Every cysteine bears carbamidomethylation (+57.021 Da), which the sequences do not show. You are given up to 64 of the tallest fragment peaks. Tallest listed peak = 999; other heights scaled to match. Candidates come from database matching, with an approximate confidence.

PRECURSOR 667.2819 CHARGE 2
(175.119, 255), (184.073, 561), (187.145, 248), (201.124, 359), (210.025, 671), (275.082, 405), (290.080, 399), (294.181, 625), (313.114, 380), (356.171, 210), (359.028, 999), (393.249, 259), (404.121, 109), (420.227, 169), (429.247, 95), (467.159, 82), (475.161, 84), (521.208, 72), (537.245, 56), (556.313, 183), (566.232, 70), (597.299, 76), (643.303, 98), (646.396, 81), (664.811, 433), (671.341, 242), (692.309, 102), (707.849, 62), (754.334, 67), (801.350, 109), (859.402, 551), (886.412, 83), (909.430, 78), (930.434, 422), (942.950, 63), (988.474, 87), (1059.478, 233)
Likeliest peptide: [Carbamyl]-ACEAGMDYVFK
Confidence: fairly high, 90%
Modified residues: carbamylation on the N-terminus | Theoretical neutral mass: 1332.5479 Da | Mass error: +1.0 ppm | Bonds covered: 7 of 10 | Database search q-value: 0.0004 | Neutral mass: 1332.549 Da | Order taken from the database: A1-C2, G5-M6, F10-K11
Fragment ions:
| m/z | ion |
|---|---|
| 294.181 | y(2) |
| 859.402 | y(7) |
| 930.434 | y(8) |
| 275.082 | b(2) |
| 393.249 | y(3) |
| 671.341 | y(5) |
| 1059.478 | y(9) |
| 556.313 | y(4) |
| 404.121 | b(3) |
| 475.161 | b(4) |
| 467.159 | internal GMDY |

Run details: Sample source (organism): Salmo salar. Conditions of this sample: material: blood plasma. Digestion: trypsin. Note that the instrument was Q Exactive.